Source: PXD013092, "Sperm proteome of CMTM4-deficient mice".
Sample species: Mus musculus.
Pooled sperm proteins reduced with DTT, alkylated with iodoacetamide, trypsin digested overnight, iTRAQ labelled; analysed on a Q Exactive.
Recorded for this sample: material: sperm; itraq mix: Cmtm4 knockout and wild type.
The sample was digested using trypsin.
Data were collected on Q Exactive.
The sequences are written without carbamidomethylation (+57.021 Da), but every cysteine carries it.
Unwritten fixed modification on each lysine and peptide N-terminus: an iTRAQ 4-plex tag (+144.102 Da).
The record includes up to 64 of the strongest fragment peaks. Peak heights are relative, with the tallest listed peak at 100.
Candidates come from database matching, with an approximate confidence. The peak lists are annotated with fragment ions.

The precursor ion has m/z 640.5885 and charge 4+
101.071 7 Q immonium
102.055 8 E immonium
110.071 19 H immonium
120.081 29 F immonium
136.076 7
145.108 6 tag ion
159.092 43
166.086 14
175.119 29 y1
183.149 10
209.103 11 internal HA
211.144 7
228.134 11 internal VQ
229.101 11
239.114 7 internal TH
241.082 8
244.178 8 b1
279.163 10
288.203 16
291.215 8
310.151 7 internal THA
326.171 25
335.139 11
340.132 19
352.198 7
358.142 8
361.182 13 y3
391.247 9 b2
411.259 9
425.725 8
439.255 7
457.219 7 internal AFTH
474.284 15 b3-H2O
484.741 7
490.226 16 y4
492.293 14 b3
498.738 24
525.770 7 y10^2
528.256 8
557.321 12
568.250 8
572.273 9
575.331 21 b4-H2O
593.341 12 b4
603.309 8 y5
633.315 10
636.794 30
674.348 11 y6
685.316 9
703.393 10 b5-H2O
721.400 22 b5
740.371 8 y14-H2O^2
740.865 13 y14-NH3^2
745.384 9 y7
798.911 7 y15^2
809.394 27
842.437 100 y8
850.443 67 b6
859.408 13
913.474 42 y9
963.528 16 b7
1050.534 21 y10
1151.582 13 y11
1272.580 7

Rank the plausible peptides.
VFTTQELVQAFTHAPAALEADR 99%

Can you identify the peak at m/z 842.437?
mz=842.437; ion=y8; description=the last 8 residues (PAALEADR), charge 1+

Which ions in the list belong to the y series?
y1, y3, y4, y5, y6, y7, y8, y9, y10, y11 and y15.

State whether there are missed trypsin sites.
None were missed.